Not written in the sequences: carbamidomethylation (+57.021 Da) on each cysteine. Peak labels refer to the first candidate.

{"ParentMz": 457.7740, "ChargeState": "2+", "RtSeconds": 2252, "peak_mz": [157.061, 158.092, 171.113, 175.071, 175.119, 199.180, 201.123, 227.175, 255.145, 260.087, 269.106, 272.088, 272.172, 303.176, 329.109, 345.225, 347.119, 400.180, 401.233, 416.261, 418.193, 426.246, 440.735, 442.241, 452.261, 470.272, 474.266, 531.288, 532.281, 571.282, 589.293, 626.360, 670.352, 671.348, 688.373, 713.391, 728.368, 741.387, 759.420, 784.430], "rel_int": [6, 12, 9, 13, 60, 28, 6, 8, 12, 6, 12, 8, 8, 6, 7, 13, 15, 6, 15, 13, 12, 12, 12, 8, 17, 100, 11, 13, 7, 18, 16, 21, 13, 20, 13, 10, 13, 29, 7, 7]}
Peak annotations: 175.119 -> y(1) +R; 688.373 -> y(5); 401.233 -> y(6)^2 +I; 227.175 -> b(2) +II; 158.092 -> y(1)-NH3; 670.352 -> y(5)-H2O; 671.348 -> y(5)-NH3; 784.430 -> y(6)-NH3; 199.180 -> a(2)
Proposed sequence: IIEEVRR - 0.60; or LIELRDR - 0.35
Precursor neutral mass: 913.533 Da
Likely also present: GIRDEVAR/2 at m/z 458.25, with 171.113 -> b(2); 345.225 -> y(3); 442.241 -> b(4); 474.266 -> y(4); 571.282 -> b(5); 589.293 -> y(5); 741.387 -> b(7)

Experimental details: Species listed for the study: Alteromonas macleodii and Ruegeria pomeroyi DSS-3. Conditions of this sample: strain: DSS-3; material: cells; medium: acetate. The peptides result from digestion with trypsin. The mass spectrometer used for acquisition was Orbitrap Fusion.